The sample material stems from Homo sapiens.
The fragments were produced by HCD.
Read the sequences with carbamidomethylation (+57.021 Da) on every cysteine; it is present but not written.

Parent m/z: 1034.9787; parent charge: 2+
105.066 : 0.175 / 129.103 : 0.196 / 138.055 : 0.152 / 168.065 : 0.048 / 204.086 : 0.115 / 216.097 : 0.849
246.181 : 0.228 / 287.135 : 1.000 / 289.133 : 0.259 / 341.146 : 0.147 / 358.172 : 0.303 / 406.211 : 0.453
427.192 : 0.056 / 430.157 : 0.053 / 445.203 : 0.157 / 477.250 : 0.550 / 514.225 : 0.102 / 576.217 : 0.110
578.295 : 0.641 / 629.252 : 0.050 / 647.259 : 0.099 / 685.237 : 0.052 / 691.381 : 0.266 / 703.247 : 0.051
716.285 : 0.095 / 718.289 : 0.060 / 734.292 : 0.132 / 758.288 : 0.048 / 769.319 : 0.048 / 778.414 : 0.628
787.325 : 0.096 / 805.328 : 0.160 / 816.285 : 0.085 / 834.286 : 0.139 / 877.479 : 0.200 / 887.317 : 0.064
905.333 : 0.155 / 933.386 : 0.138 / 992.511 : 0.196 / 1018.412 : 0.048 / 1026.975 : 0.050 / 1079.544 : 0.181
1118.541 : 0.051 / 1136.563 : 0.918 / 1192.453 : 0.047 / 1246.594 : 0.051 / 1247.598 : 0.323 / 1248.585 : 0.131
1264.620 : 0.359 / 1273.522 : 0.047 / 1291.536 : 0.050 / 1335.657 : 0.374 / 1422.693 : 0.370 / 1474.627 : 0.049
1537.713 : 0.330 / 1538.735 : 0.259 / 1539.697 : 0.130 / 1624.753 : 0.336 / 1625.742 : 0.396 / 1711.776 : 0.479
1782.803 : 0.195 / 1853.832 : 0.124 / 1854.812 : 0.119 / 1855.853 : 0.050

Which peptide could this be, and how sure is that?
SQAASSDSAQGSDVSLTACKV
Match confidence: 0.99

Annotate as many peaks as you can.
- b3, 287.135
- y11, 1136.563
- b2, 216.097
- y5, 578.295
- y7, 778.414
- y4, 477.250
- y17, 1711.776
- y3, 406.211
- y13, 1335.657
- y14, 1422.693
- y12, 1264.620
- y16, 1624.753
- y15, 1537.713
- y12-NH3, 1247.598
- b4, 358.172
- y6, 691.381
- internal CK, 289.133
- y2, 246.181
- y8, 877.479
- y9, 992.511
- y18, 1782.803
- y10, 1079.544
- b9, 805.328
- b5, 445.203
- b4-NH3, 341.146
- b10, 933.386
- b8, 734.292
- y19, 1853.832
- b6-H2O, 514.225
- b7, 647.259
- b9-H2O, 787.325
- b8-H2O, 716.285
- b5-H2O, 427.192
- y11-H2O, 1118.541
- y12-H2O, 1246.594
- b14, 1291.536
- b7-H2O, 629.252
- b16-NH3, 1474.627
- b14-H2O, 1273.522

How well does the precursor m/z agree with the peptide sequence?
The deviation from the calculated m/z of 1034.9762 is +2.4 ppm.

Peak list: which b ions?
b2, b3, b4, b5, b7, b8, b9, b10 and b14.

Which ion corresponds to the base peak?
Ion: b3. m/z: 287.135. Corresponds to the first 3 residues (SQA), charge 1+.